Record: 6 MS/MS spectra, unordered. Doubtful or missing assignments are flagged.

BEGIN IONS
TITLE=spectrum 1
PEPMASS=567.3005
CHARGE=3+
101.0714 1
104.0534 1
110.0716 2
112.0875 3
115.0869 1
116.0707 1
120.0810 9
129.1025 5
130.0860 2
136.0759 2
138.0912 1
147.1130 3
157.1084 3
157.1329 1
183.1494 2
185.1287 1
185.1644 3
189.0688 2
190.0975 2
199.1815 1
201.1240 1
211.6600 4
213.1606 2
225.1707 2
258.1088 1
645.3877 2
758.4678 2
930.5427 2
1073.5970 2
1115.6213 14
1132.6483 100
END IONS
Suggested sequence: GTPNSEDQLLADALKK, 60% / anything else, 40%
Assignments: 101.0714 -> imm(Q), 129.1025 -> y1-H2O, 130.0860 -> y1-NH3, 147.1130 -> y1, 645.3877 -> y6, 758.4678 -> y7

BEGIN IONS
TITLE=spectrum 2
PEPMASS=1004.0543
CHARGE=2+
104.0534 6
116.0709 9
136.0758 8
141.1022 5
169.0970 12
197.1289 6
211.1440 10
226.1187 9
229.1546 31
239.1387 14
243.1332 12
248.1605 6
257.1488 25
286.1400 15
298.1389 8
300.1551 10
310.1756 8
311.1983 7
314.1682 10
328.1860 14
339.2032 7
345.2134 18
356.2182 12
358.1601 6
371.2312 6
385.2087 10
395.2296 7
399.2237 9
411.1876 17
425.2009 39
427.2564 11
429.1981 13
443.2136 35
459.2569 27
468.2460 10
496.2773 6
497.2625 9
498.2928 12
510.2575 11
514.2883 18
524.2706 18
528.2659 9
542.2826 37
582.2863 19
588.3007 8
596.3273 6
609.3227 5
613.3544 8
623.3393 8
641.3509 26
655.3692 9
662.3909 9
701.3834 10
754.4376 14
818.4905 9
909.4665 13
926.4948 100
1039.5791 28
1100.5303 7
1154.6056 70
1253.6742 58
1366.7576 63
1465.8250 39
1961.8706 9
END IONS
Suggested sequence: IEAVSLSELLQSVIQSYK, 60% / anything else, 40%
Assignments: 136.0758 -> imm(Y), 243.1332 -> b2, 310.1756 -> y2, 314.1682 -> b3, 395.2296 -> b4-H2O, 613.3544 -> b6, 1253.6742 -> b12-NH3, 1465.8250 -> b14-NH3

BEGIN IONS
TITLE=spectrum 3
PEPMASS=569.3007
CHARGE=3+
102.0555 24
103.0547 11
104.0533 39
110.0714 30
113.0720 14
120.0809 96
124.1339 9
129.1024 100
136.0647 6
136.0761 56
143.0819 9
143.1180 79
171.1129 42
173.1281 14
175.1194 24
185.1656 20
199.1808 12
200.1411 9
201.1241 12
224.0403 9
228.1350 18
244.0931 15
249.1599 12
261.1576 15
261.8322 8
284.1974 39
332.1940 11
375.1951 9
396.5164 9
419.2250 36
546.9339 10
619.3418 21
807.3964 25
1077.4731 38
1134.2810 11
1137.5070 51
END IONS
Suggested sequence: GILIC[+71.0371]GTGIGMSISANK, 90%
Assignments: 104.0533 -> imm(M), 129.1024 -> y1-H2O, 143.1180 -> a2, 171.1129 -> b2, 228.1350 -> int. GIG, 261.1576 -> y2, 284.1974 -> b3, 332.1940 -> y3, 419.2250 -> y4, 619.3418 -> y6, 807.3964 -> y8

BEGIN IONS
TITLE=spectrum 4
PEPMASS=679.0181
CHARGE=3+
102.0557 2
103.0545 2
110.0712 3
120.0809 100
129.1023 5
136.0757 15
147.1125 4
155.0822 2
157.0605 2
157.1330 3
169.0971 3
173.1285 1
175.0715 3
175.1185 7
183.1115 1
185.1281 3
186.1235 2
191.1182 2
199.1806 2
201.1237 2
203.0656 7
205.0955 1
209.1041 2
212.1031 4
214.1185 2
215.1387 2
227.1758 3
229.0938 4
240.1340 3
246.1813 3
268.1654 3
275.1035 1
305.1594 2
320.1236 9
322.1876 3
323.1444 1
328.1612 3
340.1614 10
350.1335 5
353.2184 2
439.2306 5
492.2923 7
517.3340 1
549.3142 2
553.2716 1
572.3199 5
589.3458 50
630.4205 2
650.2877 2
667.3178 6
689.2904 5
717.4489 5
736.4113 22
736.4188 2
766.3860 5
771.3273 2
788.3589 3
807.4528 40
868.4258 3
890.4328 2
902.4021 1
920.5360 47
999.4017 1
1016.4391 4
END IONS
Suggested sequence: SDFPNQVNNVLAFPGIFR, 99%
Modified residues: none
Cleavages seen: 13 of 17
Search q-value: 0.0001
Assignments: 120.0809 -> imm(F), 155.0822 -> int. PG, 157.1330 -> int. LA-CO, 175.0715 -> a2, 175.1185 -> y1, 185.1281 -> int. LA, 186.1235 -> int. VN-CO, 203.0656 -> b2, 212.1031 -> int. PN, 214.1185 -> int. VN, 229.0938 -> int. NN, 268.1654 -> int. PGI, 305.1594 -> y2-NH3, 322.1876 -> y2, 328.1612 -> int. VNN, 340.1614 -> int. PNQ, 350.1335 -> b3, 439.2306 -> int. PNQV, 492.2923 -> y4, 553.2716 -> int. PNQVN, 572.3199 -> y5-NH3, 589.3458 -> y5, 667.3178 -> int. PNQVNN, 689.2904 -> b6, 736.4113 -> y6, 771.3273 -> b7-NH3, 788.3589 -> b7, 807.4528 -> y7, 902.4021 -> b8, 920.5360 -> y8, 1016.4391 -> b9

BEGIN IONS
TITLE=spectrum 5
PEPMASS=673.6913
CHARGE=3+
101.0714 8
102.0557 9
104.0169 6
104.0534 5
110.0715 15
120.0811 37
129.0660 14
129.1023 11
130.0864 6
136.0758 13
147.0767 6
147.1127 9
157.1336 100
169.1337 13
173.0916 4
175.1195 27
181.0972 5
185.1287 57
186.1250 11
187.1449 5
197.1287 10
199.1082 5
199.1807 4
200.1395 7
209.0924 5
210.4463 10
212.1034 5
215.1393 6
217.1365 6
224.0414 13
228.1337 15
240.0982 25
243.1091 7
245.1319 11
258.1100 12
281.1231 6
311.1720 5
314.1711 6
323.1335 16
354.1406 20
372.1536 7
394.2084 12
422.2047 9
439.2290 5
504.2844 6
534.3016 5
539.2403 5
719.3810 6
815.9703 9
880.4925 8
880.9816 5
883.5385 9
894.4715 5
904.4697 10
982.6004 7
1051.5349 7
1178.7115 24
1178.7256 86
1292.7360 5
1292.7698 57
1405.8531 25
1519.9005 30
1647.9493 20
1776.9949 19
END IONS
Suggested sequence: QPNVIMLTAFGQEDVTKK, 90%
Modified residues: none
Cleavages seen: 5 of 17
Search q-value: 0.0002
Assignments: 101.0714 -> a1, 102.0557 -> imm(E), 104.0534 -> imm(M), 120.0811 -> imm(F), 129.1023 -> y1-H2O, 130.0864 -> y1-NH3, 147.1127 -> y1, 209.0924 -> b2-NH3, 323.1335 -> b3-NH3, 422.2047 -> b4-NH3, 439.2290 -> b4, 534.3016 -> b5-H2O, 719.3810 -> y6, 904.4697 -> y8, 1051.5349 -> y9

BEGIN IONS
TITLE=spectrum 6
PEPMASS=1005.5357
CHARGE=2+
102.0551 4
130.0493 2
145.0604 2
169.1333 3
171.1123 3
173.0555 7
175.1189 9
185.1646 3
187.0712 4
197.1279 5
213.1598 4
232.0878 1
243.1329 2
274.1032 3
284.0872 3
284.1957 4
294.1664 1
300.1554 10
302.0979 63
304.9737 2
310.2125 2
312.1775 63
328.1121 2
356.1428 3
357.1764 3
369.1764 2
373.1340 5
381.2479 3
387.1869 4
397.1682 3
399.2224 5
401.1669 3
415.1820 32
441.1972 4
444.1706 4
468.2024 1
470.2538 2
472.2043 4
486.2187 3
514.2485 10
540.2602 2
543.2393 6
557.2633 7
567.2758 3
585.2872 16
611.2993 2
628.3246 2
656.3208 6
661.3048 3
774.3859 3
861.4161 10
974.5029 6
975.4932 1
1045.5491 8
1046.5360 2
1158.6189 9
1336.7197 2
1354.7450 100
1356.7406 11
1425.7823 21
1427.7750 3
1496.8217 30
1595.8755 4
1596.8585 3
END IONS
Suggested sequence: DGEIVAAPVLALSLSFDHR, 99%
Modified residues: none
Cleavages seen: 14 of 18
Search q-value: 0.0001
Assignments: 102.0551 -> imm(E), 145.0604 -> a2, 169.1333 -> int. PV-CO, 171.1123 -> int. VA, 173.0555 -> b2, 175.1189 -> y1, 185.1646 -> int. IV-CO, 187.0712 -> int. GE, 197.1279 -> int. PV, 213.1598 -> int. IV, 243.1329 -> int. EI, 274.1032 -> a3, 284.0872 -> b3-H2O, 284.1957 -> int. IVA, 294.1664 -> y2-H2O, 300.1554 -> int. GEI, 302.0979 -> b3, 310.2125 -> int. PVL, 312.1775 -> y2, 381.2479 -> int. APVL, 387.1869 -> a4, 397.1682 -> b4-H2O, 399.2224 -> int. GEIV, 415.1820 -> b4, 514.2485 -> b5, 567.2758 -> b6-H2O, 585.2872 -> b6, 628.3246 -> a7, 656.3208 -> b7, 661.3048 -> y5, 774.3859 -> y6, 861.4161 -> y7, 974.5029 -> y8, 1045.5491 -> y9, 1158.6189 -> y10, 1354.7450 -> y12, 1425.7823 -> y13, 1496.8217 -> y14, 1595.8755 -> y15

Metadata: The material is from Bacillus subtilis subsp. subtilis str. 168. The peptides result from digestion with trypsin. Note that the instrument was Q Exactive.